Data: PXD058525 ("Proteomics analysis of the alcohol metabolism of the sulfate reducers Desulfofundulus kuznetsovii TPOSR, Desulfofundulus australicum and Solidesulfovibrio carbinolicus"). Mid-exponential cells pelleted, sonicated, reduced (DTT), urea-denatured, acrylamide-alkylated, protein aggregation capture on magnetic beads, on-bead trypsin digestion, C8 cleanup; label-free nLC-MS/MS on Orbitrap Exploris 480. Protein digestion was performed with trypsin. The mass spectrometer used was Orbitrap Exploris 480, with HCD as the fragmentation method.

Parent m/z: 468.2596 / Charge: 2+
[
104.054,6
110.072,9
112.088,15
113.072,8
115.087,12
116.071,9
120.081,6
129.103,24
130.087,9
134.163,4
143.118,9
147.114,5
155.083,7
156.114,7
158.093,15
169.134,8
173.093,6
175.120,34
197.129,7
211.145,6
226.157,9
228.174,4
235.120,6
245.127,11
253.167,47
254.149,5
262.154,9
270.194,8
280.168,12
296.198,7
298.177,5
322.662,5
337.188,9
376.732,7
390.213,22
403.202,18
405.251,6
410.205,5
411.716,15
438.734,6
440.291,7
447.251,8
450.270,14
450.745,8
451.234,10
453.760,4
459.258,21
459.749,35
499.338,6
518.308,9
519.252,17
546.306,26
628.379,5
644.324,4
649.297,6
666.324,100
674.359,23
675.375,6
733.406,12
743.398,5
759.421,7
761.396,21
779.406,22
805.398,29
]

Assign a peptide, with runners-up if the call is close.
LRFEQSR [99%]

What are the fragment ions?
{"immonium R-NH3": 112.088, "immonium F": 120.081, "y1-NH3": 158.093, "y1": 175.120, "y2-NH3": 245.127, "b2-NH3": 253.167, "y2": 262.154, "b2": 270.194, "y3": 390.213, "y6-NH3^2+": 403.202, "y6^2+": 411.716, "p-H2O^2+": 459.258, "p-NH3^2+": 459.749, "a4": 518.308, "y4": 519.252, "b4": 546.306, "y5-NH3": 649.297, "y5": 666.324, "b5": 674.359, "a6": 733.406, "b6": 761.396, "y6-NH3": 805.398}

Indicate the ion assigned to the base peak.
At m/z 666.324 the ion is y5, which denotes the last 5 residues (FEQSR), charge 1+.

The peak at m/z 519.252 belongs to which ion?
The signal at m/z 519.252 corresponds to y4, namely the last 4 residues (EQSR), charge 1+.